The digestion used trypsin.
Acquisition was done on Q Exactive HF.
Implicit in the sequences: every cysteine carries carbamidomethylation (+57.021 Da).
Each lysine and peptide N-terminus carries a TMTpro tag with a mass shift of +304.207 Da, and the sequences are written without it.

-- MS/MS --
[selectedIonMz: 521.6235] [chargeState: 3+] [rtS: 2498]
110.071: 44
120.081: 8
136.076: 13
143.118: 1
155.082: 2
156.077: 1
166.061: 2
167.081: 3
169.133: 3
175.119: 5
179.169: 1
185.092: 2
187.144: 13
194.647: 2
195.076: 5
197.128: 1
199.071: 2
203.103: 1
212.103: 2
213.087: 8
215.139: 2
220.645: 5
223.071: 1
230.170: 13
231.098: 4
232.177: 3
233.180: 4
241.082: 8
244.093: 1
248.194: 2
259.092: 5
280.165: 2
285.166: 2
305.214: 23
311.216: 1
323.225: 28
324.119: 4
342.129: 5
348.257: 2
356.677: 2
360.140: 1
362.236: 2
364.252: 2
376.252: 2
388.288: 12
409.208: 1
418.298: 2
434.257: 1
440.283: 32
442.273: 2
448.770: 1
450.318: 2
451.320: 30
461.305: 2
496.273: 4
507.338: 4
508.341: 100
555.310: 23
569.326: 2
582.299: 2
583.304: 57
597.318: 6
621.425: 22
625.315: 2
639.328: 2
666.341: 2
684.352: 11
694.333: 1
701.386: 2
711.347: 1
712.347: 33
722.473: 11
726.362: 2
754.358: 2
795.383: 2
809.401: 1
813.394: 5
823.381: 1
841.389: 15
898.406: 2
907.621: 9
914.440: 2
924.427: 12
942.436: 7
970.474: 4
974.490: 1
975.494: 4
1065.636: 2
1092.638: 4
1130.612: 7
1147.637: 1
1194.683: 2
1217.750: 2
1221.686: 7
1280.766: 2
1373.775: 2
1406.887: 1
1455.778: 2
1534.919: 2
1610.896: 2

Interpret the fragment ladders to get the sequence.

For precursor m/z 521.6235 and charge 3+: neutral mass 1561.849 Da.

y ions: C-terminus first, starting mass water plus a proton (19.018):
y1 451.320: +432.302 = K(+304.21)
y2 508.341: +57.021 = G
y3 621.425: +113.084 = L/I
y4 722.473: +101.048 = T
How far from the last y ion to MH+? 840.38 = a gap (residues unknown)

b series, N-terminal residue first, counted from a proton (1.007):
b2 583.304: +582.297 = perhaps D + Y, or F + M, or M + M(+15.99), after taking off the terminal +304.21 (order unknown)
b3 712.347: +129.043 = E
b4 841.389: +129.042 = E
b5 942.436: +101.047 = T
Between the last b ion and the whole peptide (MH+ - H2O): 602.41 = a gap (residues unknown)

These singly charged ions give only part of the sequence: [gap 582.297]EETLGK. Read L as L or I.

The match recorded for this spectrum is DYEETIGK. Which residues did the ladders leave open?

- [TMTpro]-DY: calculated 582.297, observed 582.297
The peptide's calculated mass is 1561.848 Da.

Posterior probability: 0.99
Matched peaks:
136.076 → immonium Y
187.144 → internal TI-CO
197.128 → internal TI-H2O
203.103 → internal ET-CO
213.087 → internal ET-H2O
215.139 → internal TI
231.098 → internal ET
241.082 → internal EE-H2O
259.092 → internal EE
305.214 → intact tag
311.216 → y3++
342.129 → internal EET-H2O
360.140 → internal EET
451.320 → y1
508.341 → y2
555.310 → a2
583.304 → b2
621.425 → y3
684.352 → a3
694.333 → b3-H2O
712.347 → b3
722.473 → y4
813.394 → a4
823.381 → b4-H2O
841.389 → b4
914.440 → a5
924.427 → b5-H2O
942.436 → b5